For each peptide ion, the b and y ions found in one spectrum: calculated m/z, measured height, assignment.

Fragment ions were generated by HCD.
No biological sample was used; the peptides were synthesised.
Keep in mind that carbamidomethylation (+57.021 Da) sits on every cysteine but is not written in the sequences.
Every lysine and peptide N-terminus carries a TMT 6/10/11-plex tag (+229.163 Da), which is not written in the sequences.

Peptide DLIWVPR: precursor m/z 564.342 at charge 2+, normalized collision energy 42
[175.119,25] [y1] / [272.172,40] [y2] / [345.197,39] [b1] / [371.240,8] [y3] / [458.281,51] [b2] / [557.319,12] [y4] / [571.365,100] [b3] / [670.404,10] [y5] / [757.445,44] [b4] / [783.488,40] [y6]
[856.513,11] [b5]

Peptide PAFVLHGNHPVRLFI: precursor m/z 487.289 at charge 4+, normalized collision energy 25
[132.102,6] [y1] / [279.170,2] [y2] / [372.742,100] [y6^2] / [397.224,18] [y10^3] / [398.260,14] [b2] / [401.559,9] [b9^3] / [434.919,15] [y11^3] / [447.774,8] [b6^2] / [476.284,4] [b7^2] / [526.804,17] [y9^2]
[533.306,18] [b8^2] / [545.328,38] [b3] / [548.355,6] [y4] / [595.333,73] [y10^2] / [601.835,53] [b9^2] / [605.684,8] [b14^3] / [644.397,38] [b4] / [647.424,5] [y5] / [651.875,31] [y11^2] / [701.409,4] [y12^2]
[744.477,22] [y6] / [757.481,13] [b5] / [894.540,2] [b6]

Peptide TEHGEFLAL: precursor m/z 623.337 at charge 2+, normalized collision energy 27
[203.139,4] [y2] / [316.223,2] [y3] / [327.674,1] [b4^2] / [392.195,20] [b5^2] / [460.260,1] [b2] / [463.292,1] [y4] / [465.730,100] [b6^2] / [522.272,78] [b7^2] / [557.790,63] [b8^2] / [597.319,4] [b3]
[783.383,5] [b5] / [930.452,5] [b6] / [1043.536,2] [b7]

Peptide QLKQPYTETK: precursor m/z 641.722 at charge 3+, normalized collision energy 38
[358.229,36] [b1] / [376.276,21] [y1] / [414.789,43] [b3^2] / [471.313,15] [b2] / [477.323,30] [y2] / [478.818,100] [b4^2] / [484.269,4] [y6^2] / [527.345,7] [b5^2] / [606.366,16] [y3] / [608.876,26] [b6^2]
[659.400,11] [b7^2] / [707.414,30] [y4] / [723.922,10] [b8^2] / [726.927,10] [y8^2] / [774.445,5] [b9^2] / [783.469,16] [y9^2] / [828.571,5] [b3] / [870.477,8] [y5] / [956.629,7] [b4] / [967.530,33] [y6]
[1095.588,3] [y7]